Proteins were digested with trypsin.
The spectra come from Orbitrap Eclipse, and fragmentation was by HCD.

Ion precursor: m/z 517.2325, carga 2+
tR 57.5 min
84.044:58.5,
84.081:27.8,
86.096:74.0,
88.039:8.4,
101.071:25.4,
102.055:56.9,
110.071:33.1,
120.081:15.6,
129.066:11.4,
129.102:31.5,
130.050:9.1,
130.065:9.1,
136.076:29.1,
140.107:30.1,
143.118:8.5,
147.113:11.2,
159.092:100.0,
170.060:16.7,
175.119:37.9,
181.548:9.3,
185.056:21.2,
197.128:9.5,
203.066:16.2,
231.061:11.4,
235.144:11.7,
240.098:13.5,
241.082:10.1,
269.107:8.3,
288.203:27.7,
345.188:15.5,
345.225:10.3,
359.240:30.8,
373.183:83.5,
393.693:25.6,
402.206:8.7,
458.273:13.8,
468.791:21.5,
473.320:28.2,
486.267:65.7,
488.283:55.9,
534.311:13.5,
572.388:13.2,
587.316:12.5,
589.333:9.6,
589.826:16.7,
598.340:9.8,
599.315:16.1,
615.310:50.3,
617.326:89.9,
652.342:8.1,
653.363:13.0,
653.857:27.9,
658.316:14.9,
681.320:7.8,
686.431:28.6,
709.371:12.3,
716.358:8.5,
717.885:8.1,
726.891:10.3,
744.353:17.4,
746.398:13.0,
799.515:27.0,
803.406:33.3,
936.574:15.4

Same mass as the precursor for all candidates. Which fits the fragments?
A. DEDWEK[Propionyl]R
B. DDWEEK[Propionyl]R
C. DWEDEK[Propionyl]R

DDWEEK[Propionyl]R, labeled B. Totals of matched b and y ions: 3 for A, 7 for B and 3 for C.

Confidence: probable
Assignments:
  175.119 y1
  359.240 y2
  488.283 y3
  617.326 y4
  803.406 y5
  402.206 y5++
  231.061 b2
  599.315 y4-H2O
  393.693 y5-NH3++
  88.039 a1
  203.066 a2
  84.044 immonium E-H2O
  102.055 immonium E
  159.092 immonium W